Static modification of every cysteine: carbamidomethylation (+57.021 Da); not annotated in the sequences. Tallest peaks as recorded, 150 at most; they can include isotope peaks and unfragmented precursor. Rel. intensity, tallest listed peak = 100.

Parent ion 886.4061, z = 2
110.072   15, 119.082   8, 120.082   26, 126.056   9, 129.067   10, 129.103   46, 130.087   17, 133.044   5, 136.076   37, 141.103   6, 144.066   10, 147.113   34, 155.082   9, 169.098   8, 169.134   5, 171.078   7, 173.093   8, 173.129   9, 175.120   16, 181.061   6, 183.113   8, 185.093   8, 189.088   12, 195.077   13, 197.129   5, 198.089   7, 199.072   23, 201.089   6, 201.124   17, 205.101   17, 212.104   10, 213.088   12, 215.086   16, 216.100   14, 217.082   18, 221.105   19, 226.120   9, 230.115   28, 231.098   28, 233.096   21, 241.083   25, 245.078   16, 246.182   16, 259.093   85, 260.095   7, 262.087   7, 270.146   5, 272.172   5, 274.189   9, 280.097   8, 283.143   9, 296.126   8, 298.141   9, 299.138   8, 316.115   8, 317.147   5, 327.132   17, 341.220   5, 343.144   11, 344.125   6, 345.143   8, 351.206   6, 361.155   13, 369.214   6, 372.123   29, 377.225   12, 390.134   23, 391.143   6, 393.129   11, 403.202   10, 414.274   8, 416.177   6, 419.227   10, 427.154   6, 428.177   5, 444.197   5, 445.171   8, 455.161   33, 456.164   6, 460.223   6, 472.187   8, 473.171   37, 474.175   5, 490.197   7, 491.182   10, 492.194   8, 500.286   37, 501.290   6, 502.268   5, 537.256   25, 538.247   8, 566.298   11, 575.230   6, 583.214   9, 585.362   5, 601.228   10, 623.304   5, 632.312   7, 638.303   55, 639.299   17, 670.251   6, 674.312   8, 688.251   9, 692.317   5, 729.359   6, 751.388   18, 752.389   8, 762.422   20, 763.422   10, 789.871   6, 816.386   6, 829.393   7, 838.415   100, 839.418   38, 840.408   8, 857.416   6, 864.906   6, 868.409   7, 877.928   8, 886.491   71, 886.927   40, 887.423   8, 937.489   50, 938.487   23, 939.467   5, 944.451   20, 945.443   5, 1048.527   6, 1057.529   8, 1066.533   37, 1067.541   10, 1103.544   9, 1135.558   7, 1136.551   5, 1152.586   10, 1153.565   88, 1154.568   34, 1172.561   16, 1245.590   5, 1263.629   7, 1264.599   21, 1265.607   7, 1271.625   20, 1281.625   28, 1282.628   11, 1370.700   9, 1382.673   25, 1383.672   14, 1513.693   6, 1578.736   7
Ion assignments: 129.103 (y1-H2O) | 130.087 (y1-NH3) | 133.044 (imm C(cam)) | 147.113 (y1) | 173.129 (SI-CO internal) | 183.113 (SI-H2O internal) | 189.088 (SQ(+0.98)-CO internal) | 198.089 (QS-H2O internal) | 199.072 (SQ(+0.98)-H2O internal) | 201.124 (SI internal) | 205.101 (MT-CO internal) | 212.104 (TQ-H2O internal) | 215.086 (MT-H2O internal) | 216.100 (QS internal) | 217.082 (SQ(+0.98) internal) | 230.115 (TQ internal) | 231.098 (a2) | 233.096 (MT internal) | 241.083 (b2-H2O) | 246.182 (y2) | 259.093 (b2) | 260.095 (b2 iso1) | 262.087 (TC internal) | 299.138 (TQS-H2O internal) | 317.147 (TQS internal) | 327.132 (QSQ(+0.98)-H2O internal) | 343.144 (MTQ-H2O internal) | 345.143 (QSQ(+0.98) internal) | 361.155 (MTQ internal) | 372.123 (b3-H2O) | 377.225 (y3) | 390.134 (b3) | 393.129 (TCM internal) | 473.171 (b4-H2O) | 474.175 (b4-H2O iso1) | 490.197 (EMTQ internal) | 491.182 (b4) | 492.194 (TCMV internal) | 537.256 (y4) | 601.228 (b5-H2O) | 632.312 (y11-H2O(2+)) | 638.303 (y5) | 751.388 (y6) | 752.389 (y6 iso1) | 838.415 (y7) | 839.418 (y7 iso1) | 937.489 (y8) | 938.487 (y8 iso1) | 1048.527 (y9-H2O) | 1066.533 (y9) | 1067.541 (y9 iso1) | 1135.558 (y10-H2O) | 1136.551 (y10-H2O iso1) | 1153.565 (y10) | 1154.568 (y10 iso1) | 1264.599 (y11-NH3) | 1265.607 (y11-NH3 iso1) | 1281.625 (y11) | 1282.628 (y11 iso1) | 1382.673 (y12) | 1383.672 (y12 iso1)
Best hit: EEMTQSQ(+0.98)VSITCMVK (very strong)
Chemical formula: C71H122N18O28S3 | Calculated mass: 1770.7838 Da | Intensity explained: 58% | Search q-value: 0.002 | Order not shown by the fragments: none

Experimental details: Sample from Homo sapiens. Digestion: trypsin. Measured on Q Exactive (HCD).